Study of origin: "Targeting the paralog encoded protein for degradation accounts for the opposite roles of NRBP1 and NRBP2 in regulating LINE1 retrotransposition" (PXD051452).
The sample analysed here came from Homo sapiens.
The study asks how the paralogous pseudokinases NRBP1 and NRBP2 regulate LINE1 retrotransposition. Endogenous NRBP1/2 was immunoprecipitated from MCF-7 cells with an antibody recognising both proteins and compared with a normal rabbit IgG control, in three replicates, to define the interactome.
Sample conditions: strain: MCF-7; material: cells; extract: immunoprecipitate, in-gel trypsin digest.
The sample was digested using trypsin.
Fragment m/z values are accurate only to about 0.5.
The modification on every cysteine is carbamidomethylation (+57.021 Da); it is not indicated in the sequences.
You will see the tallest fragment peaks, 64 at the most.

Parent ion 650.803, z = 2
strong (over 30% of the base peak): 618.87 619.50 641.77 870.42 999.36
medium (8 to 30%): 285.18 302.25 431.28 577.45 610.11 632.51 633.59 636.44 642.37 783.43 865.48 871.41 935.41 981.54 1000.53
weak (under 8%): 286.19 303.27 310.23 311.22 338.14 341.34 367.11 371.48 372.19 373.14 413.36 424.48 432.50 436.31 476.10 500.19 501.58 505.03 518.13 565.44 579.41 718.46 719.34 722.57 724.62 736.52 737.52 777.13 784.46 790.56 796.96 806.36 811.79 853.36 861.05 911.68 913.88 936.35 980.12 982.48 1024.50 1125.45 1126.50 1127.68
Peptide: (+26)-FKESFAEM(ox)NR
Probability: 50%
Not ruled out: anything else (confidence 50%)
Interpreted peaks:
y3	436.31
y4	565.44
y5	636.44
y6	783.43
y7	870.42
y8	999.36
y9	1127.68
b2	302.25
b3	431.28
b6	736.52
b7	865.48
b9	1126.50
y7-NH3	853.36
y8-H2O	981.54
b2-NH3	285.18
b3-H2O	413.36
b6-H2O	718.46
p-H2O++	641.77
y6 isotope	784.46
y7 isotope	871.41
y8 isotope	1000.53